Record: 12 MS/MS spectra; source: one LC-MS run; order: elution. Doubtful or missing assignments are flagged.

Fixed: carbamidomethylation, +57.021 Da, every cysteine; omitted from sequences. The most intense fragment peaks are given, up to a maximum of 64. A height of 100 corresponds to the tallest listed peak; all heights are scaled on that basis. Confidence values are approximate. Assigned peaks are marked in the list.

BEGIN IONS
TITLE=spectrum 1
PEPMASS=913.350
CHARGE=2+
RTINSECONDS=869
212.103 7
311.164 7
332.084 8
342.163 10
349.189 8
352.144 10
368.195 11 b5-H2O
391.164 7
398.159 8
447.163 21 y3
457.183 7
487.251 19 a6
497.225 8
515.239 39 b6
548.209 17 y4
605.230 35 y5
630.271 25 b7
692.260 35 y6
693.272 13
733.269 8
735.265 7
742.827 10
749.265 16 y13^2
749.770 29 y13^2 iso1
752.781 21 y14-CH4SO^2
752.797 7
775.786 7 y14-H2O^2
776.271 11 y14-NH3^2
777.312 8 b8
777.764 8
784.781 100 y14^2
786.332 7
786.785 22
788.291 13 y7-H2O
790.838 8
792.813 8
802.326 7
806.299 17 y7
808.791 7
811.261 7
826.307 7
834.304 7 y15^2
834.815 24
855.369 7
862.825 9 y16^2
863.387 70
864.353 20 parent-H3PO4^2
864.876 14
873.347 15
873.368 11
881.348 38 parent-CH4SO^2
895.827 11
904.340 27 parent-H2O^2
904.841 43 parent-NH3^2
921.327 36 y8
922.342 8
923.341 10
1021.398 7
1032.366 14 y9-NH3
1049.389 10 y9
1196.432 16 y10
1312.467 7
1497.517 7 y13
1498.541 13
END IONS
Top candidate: TGVAGEDM(+15.99)QDNSGTY(+79.97)GK
Confidence: very strong

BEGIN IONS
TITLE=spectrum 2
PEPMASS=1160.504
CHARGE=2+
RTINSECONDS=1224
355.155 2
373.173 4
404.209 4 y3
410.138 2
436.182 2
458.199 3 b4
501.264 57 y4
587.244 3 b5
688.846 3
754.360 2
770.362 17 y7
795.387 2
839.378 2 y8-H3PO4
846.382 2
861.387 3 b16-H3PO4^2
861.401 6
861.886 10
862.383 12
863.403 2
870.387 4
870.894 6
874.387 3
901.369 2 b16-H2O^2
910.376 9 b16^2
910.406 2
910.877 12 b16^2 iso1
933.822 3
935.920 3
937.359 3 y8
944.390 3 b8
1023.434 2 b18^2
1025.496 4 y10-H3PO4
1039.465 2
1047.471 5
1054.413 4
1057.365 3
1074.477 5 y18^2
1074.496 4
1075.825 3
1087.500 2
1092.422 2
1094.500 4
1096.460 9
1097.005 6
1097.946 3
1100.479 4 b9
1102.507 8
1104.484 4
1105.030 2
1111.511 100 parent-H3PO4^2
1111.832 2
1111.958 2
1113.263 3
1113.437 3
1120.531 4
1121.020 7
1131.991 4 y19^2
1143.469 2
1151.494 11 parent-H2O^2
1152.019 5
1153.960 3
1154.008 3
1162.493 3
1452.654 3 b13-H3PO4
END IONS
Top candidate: GDREEEVERPVSS(+79.97)PGDPEQK
Confidence: very strong

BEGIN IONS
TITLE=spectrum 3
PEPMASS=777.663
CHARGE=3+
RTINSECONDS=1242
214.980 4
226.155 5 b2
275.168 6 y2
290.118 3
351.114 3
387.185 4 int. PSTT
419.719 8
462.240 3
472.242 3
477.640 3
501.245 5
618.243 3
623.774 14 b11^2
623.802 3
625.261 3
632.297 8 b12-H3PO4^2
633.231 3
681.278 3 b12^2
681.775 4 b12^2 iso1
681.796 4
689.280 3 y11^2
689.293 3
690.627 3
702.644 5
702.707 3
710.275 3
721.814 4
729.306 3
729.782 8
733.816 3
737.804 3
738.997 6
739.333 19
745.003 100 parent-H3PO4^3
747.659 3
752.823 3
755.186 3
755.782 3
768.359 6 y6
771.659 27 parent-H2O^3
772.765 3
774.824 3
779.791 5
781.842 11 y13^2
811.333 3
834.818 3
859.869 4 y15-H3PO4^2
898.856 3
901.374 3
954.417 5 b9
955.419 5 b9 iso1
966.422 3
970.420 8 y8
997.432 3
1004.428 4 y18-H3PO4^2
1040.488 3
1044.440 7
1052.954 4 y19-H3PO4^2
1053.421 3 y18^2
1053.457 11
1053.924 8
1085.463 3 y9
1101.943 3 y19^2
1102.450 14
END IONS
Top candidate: KPSTTS(+79.97)SGKYEDSDGCYLQK
Confidence: weak
Other candidates: KPSTTSS(+79.97)GKYEDSDGCYLQK [very weak]; KPS(+79.97)TTSSGKYEDSDGCYLQK [very weak]; KPST(+79.97)TSSGKYEDSDGCYLQK [very weak]

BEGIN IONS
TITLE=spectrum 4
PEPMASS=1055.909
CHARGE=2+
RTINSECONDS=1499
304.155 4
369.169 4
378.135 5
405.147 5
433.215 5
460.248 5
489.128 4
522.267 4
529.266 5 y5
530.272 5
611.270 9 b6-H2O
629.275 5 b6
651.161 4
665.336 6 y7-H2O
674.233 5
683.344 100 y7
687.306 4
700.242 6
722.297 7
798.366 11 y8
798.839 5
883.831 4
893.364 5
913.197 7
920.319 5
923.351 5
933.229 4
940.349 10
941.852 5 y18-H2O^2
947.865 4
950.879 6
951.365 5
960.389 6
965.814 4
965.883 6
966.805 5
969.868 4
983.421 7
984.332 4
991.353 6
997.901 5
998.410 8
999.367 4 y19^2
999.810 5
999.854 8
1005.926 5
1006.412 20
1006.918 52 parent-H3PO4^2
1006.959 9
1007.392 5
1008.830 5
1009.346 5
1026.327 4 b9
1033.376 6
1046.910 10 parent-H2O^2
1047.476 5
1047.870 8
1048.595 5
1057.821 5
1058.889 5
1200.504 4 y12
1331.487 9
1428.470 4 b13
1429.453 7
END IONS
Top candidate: LPSDTDDS(+79.97)DASEDPGPGAER
Confidence: moderate
Other candidates: LPS(+79.97)DTDDSDASEDPGPGAER [very weak]; LPSDT(+79.97)DDSDASEDPGPGAER [very weak]

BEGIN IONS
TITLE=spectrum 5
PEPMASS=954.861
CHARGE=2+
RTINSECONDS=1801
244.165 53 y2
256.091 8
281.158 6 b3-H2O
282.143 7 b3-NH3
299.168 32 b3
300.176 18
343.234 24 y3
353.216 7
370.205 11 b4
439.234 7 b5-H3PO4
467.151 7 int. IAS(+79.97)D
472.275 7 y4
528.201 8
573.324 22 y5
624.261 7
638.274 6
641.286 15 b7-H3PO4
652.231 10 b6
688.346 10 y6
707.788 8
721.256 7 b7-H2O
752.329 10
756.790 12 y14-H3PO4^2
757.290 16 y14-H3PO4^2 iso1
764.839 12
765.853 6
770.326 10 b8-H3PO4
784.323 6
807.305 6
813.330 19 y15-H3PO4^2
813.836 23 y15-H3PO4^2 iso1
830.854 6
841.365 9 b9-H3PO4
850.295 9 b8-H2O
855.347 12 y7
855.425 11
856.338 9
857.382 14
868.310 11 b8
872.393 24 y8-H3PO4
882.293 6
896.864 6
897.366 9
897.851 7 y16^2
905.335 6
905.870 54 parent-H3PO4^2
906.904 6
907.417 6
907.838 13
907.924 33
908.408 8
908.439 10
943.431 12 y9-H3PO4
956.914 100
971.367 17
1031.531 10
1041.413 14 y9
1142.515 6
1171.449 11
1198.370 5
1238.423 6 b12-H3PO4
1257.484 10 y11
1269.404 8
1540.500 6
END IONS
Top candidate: NAIAS(+79.97)DSEADS(+79.97)DTEVPK
Confidence: very strong

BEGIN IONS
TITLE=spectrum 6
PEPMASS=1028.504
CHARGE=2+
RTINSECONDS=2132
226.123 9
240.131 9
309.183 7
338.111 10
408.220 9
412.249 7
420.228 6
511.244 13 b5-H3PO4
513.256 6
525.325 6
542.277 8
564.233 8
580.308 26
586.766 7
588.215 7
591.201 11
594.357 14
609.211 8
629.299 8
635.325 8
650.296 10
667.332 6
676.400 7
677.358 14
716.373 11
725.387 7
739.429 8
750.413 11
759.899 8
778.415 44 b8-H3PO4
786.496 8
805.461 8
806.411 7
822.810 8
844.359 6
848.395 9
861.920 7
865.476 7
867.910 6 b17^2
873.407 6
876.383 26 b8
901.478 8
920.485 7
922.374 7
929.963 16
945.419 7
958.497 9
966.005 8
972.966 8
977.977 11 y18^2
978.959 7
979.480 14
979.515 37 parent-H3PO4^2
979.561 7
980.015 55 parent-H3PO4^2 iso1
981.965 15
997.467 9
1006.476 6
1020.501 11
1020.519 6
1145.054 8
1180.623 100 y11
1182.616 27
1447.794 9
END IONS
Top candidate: TPKDS(+79.97)PGIPPSAGAHQLFR
Confidence: very weak
Other candidates: T(+79.97)PKDSPGIPPSAGAHQLFR [very weak]

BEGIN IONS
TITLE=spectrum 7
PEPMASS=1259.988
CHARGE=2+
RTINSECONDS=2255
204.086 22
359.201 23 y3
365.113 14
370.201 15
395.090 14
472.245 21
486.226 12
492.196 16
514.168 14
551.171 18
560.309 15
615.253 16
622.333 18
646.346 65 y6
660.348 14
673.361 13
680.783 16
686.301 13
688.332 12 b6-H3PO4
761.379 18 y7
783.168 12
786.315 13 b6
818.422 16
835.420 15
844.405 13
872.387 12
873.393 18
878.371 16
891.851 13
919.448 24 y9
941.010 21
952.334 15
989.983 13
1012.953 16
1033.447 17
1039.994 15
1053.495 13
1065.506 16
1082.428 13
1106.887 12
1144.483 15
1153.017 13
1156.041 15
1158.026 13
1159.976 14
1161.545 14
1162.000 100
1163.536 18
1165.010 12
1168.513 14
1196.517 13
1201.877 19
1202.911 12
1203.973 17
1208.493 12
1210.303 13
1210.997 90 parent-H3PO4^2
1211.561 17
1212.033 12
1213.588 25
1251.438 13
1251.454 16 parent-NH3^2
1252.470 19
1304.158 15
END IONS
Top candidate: DS(+79.97)RLSFS(+79.97)DSESDNSADSSLPSR
Confidence: very weak
Other candidates: DS(+79.97)RLSFSDSES(+79.97)DNSADSSLPSR [very weak]; DSRLS(+79.97)FS(+79.97)DSESDNSADSSLPSR [very weak]; DSRLS(+79.97)FSDSES(+79.97)DNSADSSLPSR [very weak]

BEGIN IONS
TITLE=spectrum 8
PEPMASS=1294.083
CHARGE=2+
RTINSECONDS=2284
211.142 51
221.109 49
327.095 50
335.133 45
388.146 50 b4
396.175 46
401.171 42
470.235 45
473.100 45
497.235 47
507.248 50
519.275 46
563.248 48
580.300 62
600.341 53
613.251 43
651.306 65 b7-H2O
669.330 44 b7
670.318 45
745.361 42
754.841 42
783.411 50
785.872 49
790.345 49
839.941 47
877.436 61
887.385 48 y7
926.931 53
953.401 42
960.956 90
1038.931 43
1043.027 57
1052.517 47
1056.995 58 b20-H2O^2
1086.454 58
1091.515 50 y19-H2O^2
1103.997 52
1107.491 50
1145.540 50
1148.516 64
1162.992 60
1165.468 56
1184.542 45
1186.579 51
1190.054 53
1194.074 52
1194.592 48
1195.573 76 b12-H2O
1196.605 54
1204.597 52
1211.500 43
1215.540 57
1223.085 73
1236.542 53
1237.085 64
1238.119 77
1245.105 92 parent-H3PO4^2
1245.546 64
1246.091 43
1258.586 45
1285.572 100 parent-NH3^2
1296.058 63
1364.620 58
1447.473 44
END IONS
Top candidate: GNDTPLALESTNTEKETSLEET(+79.97)K
Confidence: weak
Other candidates: GNDTPLALESTNTEKETS(+79.97)LEETK [very weak]

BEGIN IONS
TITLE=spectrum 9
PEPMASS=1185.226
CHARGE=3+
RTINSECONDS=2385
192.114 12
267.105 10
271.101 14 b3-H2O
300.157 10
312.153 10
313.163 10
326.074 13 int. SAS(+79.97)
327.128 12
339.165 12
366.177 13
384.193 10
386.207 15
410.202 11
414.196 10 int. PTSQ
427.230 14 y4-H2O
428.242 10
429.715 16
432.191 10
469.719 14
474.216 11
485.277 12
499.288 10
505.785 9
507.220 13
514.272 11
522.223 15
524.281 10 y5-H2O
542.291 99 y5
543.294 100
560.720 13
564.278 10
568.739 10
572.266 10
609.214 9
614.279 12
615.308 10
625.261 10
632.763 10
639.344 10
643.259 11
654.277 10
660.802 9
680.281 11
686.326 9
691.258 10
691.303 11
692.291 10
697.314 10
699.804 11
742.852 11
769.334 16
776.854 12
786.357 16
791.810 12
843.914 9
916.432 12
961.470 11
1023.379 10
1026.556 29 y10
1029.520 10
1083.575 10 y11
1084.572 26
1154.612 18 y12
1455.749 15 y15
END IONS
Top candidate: NSSLSAS(+79.97)PTSQQSSASLAAATAATEAGPSATKPPNSK
Confidence: very weak

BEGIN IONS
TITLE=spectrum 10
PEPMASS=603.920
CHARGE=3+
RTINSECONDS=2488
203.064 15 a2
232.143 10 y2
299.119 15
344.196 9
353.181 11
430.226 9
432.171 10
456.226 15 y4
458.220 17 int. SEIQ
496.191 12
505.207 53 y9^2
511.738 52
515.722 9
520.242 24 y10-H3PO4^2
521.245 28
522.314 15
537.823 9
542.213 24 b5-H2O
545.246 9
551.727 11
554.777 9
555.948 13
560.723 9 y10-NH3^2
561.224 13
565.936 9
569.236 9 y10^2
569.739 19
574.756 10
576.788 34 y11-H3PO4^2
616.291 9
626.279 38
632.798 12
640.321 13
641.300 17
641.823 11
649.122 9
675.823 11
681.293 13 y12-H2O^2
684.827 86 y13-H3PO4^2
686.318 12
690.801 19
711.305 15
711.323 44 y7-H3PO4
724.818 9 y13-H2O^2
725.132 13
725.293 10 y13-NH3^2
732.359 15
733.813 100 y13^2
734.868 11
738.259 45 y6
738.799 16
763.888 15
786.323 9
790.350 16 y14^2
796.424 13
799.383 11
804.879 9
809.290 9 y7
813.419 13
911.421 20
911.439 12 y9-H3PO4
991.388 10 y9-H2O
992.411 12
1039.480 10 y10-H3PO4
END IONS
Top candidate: DDISEIQSLAS(+79.97)DHSGR
Confidence: moderate
Other candidates: DDISEIQSLASDHS(+79.97)GR [very weak]

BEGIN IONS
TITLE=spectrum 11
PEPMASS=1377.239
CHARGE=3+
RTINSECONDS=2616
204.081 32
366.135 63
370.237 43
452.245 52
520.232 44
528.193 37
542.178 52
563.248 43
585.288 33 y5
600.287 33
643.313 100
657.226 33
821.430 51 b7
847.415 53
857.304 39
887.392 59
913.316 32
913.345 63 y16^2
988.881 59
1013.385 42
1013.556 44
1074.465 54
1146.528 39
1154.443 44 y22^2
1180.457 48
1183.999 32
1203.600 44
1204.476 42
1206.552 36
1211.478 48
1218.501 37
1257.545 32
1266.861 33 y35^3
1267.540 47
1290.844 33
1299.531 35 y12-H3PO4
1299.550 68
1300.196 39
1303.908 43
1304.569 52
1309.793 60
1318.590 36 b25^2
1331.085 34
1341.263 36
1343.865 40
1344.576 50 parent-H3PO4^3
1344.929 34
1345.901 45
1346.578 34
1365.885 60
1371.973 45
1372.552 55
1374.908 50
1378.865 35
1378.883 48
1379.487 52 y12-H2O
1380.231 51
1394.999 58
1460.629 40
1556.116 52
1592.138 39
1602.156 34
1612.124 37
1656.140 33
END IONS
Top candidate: FSPFLQTAEDNTQDEVAGAPADHHGPSDEEQGS(+79.97)PPEDK
Confidence: weak

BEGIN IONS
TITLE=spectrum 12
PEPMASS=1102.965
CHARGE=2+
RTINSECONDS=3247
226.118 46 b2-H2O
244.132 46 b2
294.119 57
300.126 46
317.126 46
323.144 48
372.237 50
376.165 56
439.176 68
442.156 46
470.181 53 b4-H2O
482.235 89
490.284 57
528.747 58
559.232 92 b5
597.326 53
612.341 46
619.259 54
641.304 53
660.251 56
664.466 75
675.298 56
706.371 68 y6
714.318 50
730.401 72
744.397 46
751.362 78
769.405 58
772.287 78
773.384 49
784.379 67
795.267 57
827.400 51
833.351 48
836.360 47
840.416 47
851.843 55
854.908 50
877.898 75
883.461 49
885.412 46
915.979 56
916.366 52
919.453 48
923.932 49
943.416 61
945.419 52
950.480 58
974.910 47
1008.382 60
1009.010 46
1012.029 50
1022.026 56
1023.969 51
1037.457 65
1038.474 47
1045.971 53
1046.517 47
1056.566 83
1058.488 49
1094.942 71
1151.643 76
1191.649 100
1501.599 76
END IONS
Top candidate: KDEDAFLGDPDT(+79.97)DPDSFLK
Confidence: weak

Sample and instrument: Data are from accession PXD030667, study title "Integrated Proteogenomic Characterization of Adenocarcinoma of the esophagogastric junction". Derived from Homo sapiens. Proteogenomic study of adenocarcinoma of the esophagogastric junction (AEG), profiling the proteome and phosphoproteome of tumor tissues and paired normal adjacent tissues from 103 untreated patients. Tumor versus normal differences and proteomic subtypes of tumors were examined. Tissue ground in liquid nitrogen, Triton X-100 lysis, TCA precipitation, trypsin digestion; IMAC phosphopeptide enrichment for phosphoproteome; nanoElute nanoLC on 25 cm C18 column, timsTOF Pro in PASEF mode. The proteins had been digested by trypsin.